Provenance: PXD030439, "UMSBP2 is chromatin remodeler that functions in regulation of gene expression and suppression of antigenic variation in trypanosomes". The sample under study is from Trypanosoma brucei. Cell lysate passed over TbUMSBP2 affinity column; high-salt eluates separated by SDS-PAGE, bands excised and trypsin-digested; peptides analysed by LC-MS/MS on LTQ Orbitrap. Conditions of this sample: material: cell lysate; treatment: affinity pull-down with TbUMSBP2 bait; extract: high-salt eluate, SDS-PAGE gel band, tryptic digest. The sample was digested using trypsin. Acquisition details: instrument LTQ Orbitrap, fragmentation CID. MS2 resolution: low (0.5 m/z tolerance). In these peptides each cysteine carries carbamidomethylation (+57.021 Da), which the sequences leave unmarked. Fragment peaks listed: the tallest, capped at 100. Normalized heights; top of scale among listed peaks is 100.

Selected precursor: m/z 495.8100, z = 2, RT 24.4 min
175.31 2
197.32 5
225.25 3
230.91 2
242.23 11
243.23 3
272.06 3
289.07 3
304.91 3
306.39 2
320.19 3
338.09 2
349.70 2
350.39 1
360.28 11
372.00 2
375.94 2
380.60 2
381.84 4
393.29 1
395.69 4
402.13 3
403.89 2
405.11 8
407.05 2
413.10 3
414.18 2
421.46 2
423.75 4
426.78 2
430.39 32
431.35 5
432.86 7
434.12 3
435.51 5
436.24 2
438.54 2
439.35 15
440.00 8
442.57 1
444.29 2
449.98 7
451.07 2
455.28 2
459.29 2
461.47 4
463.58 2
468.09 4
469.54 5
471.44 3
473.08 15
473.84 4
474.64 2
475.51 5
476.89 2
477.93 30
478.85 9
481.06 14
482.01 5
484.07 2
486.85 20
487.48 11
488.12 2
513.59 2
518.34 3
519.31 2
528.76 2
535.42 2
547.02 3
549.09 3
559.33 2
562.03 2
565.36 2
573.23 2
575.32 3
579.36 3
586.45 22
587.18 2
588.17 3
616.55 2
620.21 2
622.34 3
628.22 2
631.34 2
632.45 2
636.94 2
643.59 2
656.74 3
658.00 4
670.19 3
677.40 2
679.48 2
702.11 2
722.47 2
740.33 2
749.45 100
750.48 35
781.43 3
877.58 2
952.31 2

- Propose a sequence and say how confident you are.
  1. IKYLLANR, secure

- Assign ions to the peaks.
  289.07 -> y2 | 360.28 -> y3 | 473.08 -> y4 | 586.45 -> y5 | 749.45 -> y6 | 877.58 -> y7 | 439.35 -> y7^2 | 242.23 -> b2 | 518.34 -> b4 | 631.34 -> b5 | 225.25 -> b2-NH3 | 486.85 -> parent-H2O^2 | 750.48 -> y6 iso1

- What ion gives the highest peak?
  The peak at m/z 749.45 is the ion y6, which here means the last 6 residues (YLLANR), charge 1+.